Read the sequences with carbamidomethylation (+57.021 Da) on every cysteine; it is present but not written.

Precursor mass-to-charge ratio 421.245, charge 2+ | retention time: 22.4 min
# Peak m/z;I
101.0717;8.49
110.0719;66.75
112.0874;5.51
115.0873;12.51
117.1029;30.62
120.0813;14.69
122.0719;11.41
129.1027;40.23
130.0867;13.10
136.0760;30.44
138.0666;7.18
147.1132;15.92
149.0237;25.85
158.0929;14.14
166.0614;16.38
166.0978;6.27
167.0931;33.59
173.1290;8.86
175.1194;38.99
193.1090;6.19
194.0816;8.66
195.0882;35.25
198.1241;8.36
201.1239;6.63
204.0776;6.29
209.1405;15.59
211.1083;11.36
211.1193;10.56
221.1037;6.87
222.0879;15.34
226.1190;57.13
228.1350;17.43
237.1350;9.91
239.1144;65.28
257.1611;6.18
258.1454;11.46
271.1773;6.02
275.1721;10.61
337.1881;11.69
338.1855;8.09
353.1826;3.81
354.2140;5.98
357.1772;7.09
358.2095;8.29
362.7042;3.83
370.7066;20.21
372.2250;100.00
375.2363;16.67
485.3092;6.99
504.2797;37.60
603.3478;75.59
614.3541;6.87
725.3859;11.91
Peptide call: VQEIPQK, 99%
Elemental formula: C37H64N10O12; Calculated monoisotopic mass: 840.4705 Da; Share of listed intensity explained: 27%; Bonds covered: 5 of 6; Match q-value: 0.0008; Taxon: Equus caballus; Measured neutral mass: 840.475 Da
Identified fragments:
ion	m/z
y3	372.2250
y1-H2O	129.1027
b2	228.1350
y1	147.1132
y1-NH3	130.0867
y6-NH3	725.3859
y2-NH3	258.1454
b2-NH3	211.1083
y2	275.1721
Q immonium	101.0717
b3	357.1772
y4	485.3092
y5	614.3541
y2-H2O	257.1611
y3-H2O	354.2140
y6-H2O++	362.7042

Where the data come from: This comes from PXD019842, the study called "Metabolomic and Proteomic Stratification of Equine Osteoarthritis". This sample is of Equus caballus origin. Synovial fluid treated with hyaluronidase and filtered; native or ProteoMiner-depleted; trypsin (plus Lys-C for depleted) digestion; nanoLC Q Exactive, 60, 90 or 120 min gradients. Experimental condition: material: synovial fluid; extract: ProteoMiner depleted. Digestion protease: trypsin. Instrument of acquisition: Q Exactive.